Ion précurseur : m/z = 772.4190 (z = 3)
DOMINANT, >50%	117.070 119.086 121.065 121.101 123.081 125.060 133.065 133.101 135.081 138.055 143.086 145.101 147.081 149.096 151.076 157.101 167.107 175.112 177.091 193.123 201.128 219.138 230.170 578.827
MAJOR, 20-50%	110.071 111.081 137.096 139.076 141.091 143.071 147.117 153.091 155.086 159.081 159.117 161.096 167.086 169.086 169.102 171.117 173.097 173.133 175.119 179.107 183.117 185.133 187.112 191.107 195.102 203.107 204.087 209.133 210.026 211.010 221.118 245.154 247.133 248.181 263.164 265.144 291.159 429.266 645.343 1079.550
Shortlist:
1) (tmt)-AQSELSGAADEAARAEIQIR - 0.60
Annotated peaks: 230.17 tag ion; 578.83 y10++; 175.12 y1+; 645.34 b4+; 429.27 b2+

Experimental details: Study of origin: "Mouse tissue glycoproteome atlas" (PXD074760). Sample from Mus musculus. Recorded for this sample: strain: C57BL/6N; material: small intestine; extract: glycopeptide enriched (ZIC-HILIC); sex: 5 male and 5 female mice plus pooled reference in one TMT set. Proteolysis: trypsin. Instrument: Orbitrap Exploris 240; fragmentation: HCD.